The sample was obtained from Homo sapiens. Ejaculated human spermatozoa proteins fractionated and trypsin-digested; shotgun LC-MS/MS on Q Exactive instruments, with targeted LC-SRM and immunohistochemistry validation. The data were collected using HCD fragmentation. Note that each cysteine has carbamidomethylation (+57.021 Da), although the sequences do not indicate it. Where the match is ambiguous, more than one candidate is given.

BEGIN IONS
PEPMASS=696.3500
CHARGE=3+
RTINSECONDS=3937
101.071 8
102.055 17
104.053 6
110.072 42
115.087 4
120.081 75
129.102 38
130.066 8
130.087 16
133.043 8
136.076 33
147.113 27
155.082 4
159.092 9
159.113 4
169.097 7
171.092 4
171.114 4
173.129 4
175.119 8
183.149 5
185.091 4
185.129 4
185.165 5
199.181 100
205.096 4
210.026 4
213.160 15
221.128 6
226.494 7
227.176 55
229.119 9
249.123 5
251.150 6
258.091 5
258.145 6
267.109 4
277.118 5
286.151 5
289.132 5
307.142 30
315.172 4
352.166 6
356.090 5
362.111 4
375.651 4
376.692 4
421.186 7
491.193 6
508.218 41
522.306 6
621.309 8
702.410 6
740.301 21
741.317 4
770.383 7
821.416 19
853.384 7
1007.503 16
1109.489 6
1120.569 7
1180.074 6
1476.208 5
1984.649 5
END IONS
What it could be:
  ILLN[Deamidated]DMEHLWSLLSNCK	0.95
  ILLNDMEHLWSLLSNCK at M+1	0.05
Mods: deamidation on N4
Calculated mass: 2086.0227 Da
Precursor mass error: +2.6 ppm
Matched intensity: 59%
Bonds covered: 9 of 16
Source protein: Damage-control phosphatase ARMT1 (ARMT1, Q9H993)
Protein positions: 221-237
Observed mass: 2086.028 Da
Stretches of unproven order: L3-H8, S11-L12
Peak identities, taking the likeliest candidate: 147.113 y1, 307.142 y2, 421.186 y3, 508.218 y4, 621.309 y5, 821.416 y7, 1007.503 y8, 1120.569 y9, 227.176 b2, 129.102 y1-18, 130.087 y1-17, 289.132 y2-18, 491.193 y4-17, 199.181 a2, 229.119 internal-LN[Deamidated], 251.150 internal-HL, 267.109 internal-EH, 362.111 internal-SNC, 102.055 immonium E, 104.053 immonium M, 110.072 immonium H, 133.043 immonium C(cam), 159.092 immonium W